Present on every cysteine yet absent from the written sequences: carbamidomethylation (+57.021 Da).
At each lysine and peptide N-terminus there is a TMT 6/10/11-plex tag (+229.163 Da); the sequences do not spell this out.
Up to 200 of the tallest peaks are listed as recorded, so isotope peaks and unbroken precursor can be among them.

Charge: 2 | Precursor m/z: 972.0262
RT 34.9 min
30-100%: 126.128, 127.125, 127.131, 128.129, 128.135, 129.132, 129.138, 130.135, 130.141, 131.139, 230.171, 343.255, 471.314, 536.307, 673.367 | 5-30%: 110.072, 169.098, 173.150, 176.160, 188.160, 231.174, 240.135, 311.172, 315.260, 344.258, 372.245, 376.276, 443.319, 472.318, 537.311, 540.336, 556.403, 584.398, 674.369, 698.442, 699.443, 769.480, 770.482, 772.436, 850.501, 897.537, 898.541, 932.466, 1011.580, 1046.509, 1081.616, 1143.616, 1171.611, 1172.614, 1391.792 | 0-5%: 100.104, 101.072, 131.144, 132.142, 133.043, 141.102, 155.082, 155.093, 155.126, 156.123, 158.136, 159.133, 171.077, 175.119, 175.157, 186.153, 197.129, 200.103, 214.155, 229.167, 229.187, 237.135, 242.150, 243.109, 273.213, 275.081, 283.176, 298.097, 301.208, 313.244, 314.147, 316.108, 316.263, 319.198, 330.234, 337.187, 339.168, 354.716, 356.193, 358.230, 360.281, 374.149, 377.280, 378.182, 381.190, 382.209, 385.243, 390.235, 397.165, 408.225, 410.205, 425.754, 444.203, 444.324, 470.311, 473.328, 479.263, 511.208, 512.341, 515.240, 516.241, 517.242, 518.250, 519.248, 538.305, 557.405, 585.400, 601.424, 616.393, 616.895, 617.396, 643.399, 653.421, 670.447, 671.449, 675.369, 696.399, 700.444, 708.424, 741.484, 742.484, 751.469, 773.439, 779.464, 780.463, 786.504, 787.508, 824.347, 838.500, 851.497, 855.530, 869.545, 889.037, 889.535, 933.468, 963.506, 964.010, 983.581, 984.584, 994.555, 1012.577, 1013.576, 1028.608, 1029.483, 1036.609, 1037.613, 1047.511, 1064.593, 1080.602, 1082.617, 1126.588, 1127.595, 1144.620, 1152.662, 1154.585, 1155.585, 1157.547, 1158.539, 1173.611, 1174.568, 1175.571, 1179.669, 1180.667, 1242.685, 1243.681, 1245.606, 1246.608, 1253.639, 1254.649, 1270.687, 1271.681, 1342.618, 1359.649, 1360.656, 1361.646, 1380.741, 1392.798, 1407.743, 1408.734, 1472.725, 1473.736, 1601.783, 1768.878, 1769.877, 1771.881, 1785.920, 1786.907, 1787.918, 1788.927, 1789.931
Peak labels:
376.276  y1 +K
536.307  y2 +C
673.367  y3 +H
772.436  y4 +V
932.466  y5 +C
1046.509  y6 +N
1174.568  y7 +Q
1245.606  y8 +A
1359.649  y9 +N
1472.725  y10 +I
343.255  b1 +L
471.314  b2 +Q
584.398  b3 +I
698.442  b4 +N
769.480  b5 +A
897.537  b6 +Q
1011.580  b7 +N
1171.611  b8 +C
1270.687  b9 +V
1407.743  b10 +H
1029.483  y6-17
515.240  y6-17^2
1157.547  y7-17
1342.618  y9-17
751.469  b5-18
994.555  b7-17
1154.585  b8-17
315.260  a1
443.319  a2
556.403  a3
670.447  a4
741.484  a5
869.545  a6
983.581  a7
1143.616  a8
1242.685  a9
963.506  precursor-17^2
200.103  int. AQ
214.155  int. QI-28
237.135  int. VH
242.150  int. QI
243.109  int. QN
275.081  int. NC
298.097  int. HC
314.147  int. NAQ
356.193  int. QIN
374.149  int. NCV
397.165  int. CVH
511.208  int. NCVH
101.072  immonium Q
110.072  immonium H
133.043  immonium C(cam)
230.171  tag ion
126.128  reporter ion
127.125  reporter ion
127.131  reporter ion
128.129  reporter ion
128.135  reporter ion
129.132  reporter ion
129.138  reporter ion
130.135  reporter ion
130.141  reporter ion
131.139  reporter ion
131.144  reporter ion
132.142  reporter ion+i
231.174  tag ion+i
316.263  a1+i
344.258  b1+i
377.280  y1+i
444.324  a2+i
472.318  b2+i
537.311  y2+i
557.405  a3+i
585.400  b3+i
671.449  a4+i
674.369  y3+i
675.369  y3+2i
699.443  b4+i
700.444  b4+2i
742.484  a5+i
770.482  b5+i
773.439  y4+i
898.541  b6+i
933.468  y5+i
964.010  precursor-17^2+i
984.584  a7+i
1012.577  b7+i
1013.576  b7+2i
1047.511  y6+i
1144.620  a8+i
1155.585  b8-17+i
1172.614  b8+i
1173.611  b8+2i
1175.571  y7+i
1243.681  a9+i
1246.608  y8+i
1271.681  b9+i
1360.656  y9+i
1408.734  b10+i
1473.736  y10+i
Peptide call: LQINAQNCVHCK
Assignment confidence: 99%
Modifications: only the fixed ones; Molecular formula: C76[13C]8H141N23[15N]2O23S2; Monoisotopic mass: 1942.0283 Da; Precursor mass error: +4.9 ppm; Intensity explained: 82%; Source protein: Electron transfer flavoprotein-ubiquinone oxidoreductase, mitochondrial (Etfdh, Q921G7); Residues: 578-589; Organism: Mus musculus; Measured neutral mass: 1942.038 Da

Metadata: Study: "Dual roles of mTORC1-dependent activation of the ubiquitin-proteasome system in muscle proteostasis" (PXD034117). Organism: Mus musculus. Experimental condition: material: skeletal muscle. The protease here was trypsin. The mass spectrometer used for acquisition was Q Exactive HF.